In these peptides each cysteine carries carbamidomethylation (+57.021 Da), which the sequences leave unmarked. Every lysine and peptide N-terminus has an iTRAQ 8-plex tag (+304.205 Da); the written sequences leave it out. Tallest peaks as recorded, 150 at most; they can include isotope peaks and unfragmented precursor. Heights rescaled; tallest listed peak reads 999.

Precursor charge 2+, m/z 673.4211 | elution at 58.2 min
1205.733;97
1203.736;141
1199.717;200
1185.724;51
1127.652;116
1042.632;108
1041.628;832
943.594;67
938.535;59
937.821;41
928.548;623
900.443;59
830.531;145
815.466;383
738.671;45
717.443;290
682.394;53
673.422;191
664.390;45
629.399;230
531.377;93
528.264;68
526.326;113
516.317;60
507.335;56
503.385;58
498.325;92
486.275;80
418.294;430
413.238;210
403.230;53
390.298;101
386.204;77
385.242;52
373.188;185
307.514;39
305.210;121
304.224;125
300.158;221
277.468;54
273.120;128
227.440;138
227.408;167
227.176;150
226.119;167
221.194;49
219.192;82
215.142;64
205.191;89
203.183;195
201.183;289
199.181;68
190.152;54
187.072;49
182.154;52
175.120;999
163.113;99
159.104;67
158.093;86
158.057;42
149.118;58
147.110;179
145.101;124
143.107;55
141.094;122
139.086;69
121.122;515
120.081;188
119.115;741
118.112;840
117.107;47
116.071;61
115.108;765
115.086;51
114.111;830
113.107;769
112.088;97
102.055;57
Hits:
1) LLGELLLDR (probable)
2) LLGELILDR (unlikely)
Leucine and isoleucine cannot be told apart here.
Bonds covered: 6 of 8
Fragment ions for the first candidate: Imm-E 102.055, Imm-R-NH3 112.088, tag reporter 113.107, tag reporter 114.111, tag reporter 115.108, tag reporter 117.107, tag reporter 118.112, tag reporter 119.115, tag reporter 121.122, y1-NH3 158.093, y1 175.120, y2-NH3 273.120, int(LGE) 300.158, y3-NH3 386.204, a1 390.298, y3 403.230, int(LGEL) 413.238, b1 418.294, a2 503.385, y4 516.317, b2 531.377, y5 629.399, precursor(2+) 673.422, b4 717.443, y7 815.466, b5 830.531, y8 928.548

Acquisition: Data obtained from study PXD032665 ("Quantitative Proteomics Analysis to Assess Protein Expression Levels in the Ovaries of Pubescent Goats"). The sample was taken from Capra hircus. Proteolysis: trypsin. Instrument | Q Exactive HF.